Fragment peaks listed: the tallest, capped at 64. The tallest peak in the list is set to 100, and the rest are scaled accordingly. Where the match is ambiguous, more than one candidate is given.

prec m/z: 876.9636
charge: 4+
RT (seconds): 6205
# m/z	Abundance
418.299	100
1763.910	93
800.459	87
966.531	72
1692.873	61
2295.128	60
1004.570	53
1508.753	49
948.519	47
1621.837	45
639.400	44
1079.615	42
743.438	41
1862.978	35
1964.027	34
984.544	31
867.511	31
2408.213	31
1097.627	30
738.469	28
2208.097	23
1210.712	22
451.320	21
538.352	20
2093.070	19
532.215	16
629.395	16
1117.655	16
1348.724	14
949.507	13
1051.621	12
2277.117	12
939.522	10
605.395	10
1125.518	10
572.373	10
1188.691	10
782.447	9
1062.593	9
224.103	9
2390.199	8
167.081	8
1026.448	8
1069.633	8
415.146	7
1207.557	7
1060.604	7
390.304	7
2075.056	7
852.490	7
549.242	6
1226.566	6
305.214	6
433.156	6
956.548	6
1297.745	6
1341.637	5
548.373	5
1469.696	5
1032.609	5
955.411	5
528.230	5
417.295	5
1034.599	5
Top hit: (+304.21)-LPGGNGPSILSDETVAAIC(+57.02)C(+57.02)ALHEVTSK(+304.21) (secure)
Mods: a TMTpro tag on the N-terminus, carbamidomethylation on C19, carbamidomethylation on C20 and a TMTpro tag on K28
Monoisotopic mass: 3503.8249 Da
Precursor mass error: +0.1 ppm
Share of listed intensity explained: 84%
Backbone bonds with an ion: 25 of 27
Stretches of unproven order: P2-G3, P7-S8
Ions assigned:
m/z 305.21: intact tag
m/z 390.30: a1
m/z 418.30: b1
m/z 433.16: int(SDET)
m/z 451.32: y1
m/z 538.35: y2
m/z 572.37: b3
m/z 629.40: b4
m/z 639.40: y3
m/z 738.47: y4
m/z 743.44: b5
m/z 782.45: b6-H2O
m/z 800.46: b6
m/z 867.51: y5
m/z 956.55: a8
m/z 966.53: b8-H2O
m/z 984.54: b8
m/z 1004.57: y6
m/z 1069.63: a9
m/z 1079.62: b9-H2O
m/z 1097.63: b9
m/z 1117.66: y7
m/z 1188.69: y8
m/z 1210.71: b10
m/z 1297.75: b11
m/z 1348.72: y9
m/z 1508.75: y10
m/z 1621.84: y11
m/z 1692.87: y12
m/z 1763.91: y13
m/z 1862.98: y14
m/z 1964.03: y15
m/z 2075.06: y16-H2O
m/z 2093.07: y16
m/z 2208.10: y17
m/z 2277.12: y18-H2O
m/z 2295.13: y18
m/z 2390.20: y19-H2O
m/z 2408.21: y19

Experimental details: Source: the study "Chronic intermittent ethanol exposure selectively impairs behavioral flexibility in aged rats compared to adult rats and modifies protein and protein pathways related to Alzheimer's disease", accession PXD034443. This sample is of Rattus norvegicus origin. Sample conditions: material: hippocampus; time: aged (70 weeks old at start); tmt mix: ethanol gavage and water gavage rats; fraction: 13. Proteolysis was carried out with trypsin. Data acquired on Q Exactive HF.